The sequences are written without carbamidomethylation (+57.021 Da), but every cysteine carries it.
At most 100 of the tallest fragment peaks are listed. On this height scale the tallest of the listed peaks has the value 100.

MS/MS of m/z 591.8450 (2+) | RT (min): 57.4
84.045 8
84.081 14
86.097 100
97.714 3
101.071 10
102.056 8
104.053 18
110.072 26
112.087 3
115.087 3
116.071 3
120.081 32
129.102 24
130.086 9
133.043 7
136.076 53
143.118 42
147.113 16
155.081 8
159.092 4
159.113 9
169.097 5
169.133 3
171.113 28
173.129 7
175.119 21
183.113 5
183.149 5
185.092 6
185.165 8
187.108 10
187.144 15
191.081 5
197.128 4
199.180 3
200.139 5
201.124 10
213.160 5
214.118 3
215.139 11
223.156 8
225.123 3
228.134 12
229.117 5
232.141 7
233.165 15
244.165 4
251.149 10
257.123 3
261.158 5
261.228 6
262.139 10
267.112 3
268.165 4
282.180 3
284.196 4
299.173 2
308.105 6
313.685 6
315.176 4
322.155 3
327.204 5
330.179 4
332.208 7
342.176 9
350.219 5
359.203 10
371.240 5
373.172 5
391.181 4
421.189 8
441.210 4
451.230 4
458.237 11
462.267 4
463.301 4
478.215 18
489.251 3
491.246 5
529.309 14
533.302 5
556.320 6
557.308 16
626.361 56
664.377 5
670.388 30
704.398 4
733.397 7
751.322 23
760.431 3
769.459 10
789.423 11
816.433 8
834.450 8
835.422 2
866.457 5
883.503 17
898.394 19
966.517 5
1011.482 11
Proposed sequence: SVINVIVPEGR (0.99)
Modified residues: none
Elemental formula: C52H91N15O16
Precursor mass error: -1.2 ppm
Intensity explained: 25%
Cleavages seen: 8 of 10
Neutral mass: 1181.675 Da
Fragment assignments: 175.119 y1, 232.141 y2, 458.237 y4, 557.308 y5, 670.388 y6, 769.459 y7, 883.503 y8, 187.108 b2, 441.210 y4-NH3, 169.097 b2-H2O, 282.180 b3-H2O, 159.113 a2, 327.204 int(VIN), 84.045 imm E-H2O, 86.097 imm L/I, 102.056 imm E, 112.087 imm R-NH3

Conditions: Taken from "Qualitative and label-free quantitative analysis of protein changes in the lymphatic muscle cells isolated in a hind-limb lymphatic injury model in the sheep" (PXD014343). The sample comes from Ovis aries. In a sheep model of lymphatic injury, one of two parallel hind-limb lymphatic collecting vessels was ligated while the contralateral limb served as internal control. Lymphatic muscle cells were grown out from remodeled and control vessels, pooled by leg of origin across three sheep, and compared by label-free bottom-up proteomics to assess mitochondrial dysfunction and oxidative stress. Sample details: material: primary lymphatic muscle cells (cultured); medium: DMEM high glucose with 10% fetal bovine serum; pooling: cells pooled from three sheep by leg of origin. Enzyme: trypsin. Mass spectrometer: Q Exactive.